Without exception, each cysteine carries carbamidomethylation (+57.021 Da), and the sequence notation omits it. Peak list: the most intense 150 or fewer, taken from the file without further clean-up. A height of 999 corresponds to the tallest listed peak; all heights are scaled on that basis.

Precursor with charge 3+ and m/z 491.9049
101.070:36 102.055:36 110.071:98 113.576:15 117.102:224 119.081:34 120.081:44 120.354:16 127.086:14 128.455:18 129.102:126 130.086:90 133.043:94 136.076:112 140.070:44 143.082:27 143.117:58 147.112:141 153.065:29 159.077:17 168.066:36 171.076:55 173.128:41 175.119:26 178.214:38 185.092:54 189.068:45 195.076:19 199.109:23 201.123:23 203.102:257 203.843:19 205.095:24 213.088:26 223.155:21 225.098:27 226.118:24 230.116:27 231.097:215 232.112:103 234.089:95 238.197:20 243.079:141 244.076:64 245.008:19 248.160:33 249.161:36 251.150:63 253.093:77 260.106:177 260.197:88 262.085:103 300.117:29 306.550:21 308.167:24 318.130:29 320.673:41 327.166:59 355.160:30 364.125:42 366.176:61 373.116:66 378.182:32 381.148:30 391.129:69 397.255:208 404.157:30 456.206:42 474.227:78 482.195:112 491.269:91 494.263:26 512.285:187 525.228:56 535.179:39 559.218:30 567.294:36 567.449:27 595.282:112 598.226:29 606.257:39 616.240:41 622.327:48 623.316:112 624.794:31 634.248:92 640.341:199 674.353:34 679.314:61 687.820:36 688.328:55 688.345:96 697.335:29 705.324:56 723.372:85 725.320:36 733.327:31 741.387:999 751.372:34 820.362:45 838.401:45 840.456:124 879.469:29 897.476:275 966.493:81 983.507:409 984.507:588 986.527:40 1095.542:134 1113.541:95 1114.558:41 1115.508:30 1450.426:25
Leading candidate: VCTESGVTQDHIK, probability 0.99
PTMs: only the fixed ones
Mass error: -0.0 ppm
Explained intensity: 65%
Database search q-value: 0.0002
Order taken from the database: none
Annotation:
- 147.11: y1
- 260.20: y2
- 397.26: y3
- 512.29: y4
- 640.34: y5
- 320.67: y5++
- 741.39: y6
- 840.46: y7
- 897.48: y8
- 984.51: y9
- 1113.54: y10
- 687.82: y12++
- 260.11: b2
- 634.25: b6
- 129.10: y1-H2O
- 130.09: y1-NH3
- 622.33: y5-H2O
- 623.32: y5-NH3
- 723.37: y6-H2O
- 879.47: y8-H2O
- 966.49: y9-H2O
- 1095.54: y10-H2O
- 559.22: b5-H2O
- 616.24: b6-H2O
- 232.11: a2
- 606.26: a6
- 173.13: internal-VT-CO
- 201.12: internal-VT
- 203.10: internal-TE-CO
- 213.09: internal-TE-H2O
- 223.16: internal-HI-CO
- 225.10: internal-DH-CO
- 231.10: internal-TE
- 234.09: internal-CT-CO
- 244.08: internal-CT-H2O
- 251.15: internal-HI
- 253.09: internal-DH
- 262.09: internal-CT
- 300.12: internal-TES-H2O
- 318.13: internal-TES
- 366.18: internal-DHI
- 373.12: internal-CTE-H2O
- 381.15: internal-QDH
- 391.13: internal-CTE
- 482.20: internal-TQDH
- 101.07: immonium Q
- 102.06: immonium E
- 110.07: immonium H
- 133.04: immonium C(cam)
- 688.33: y12++ isotope

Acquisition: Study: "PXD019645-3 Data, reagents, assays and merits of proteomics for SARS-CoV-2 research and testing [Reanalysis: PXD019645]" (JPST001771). The sample: material: cells. Digestion enzyme: trypsin. The instrument was Orbitrap Fusion Lumos.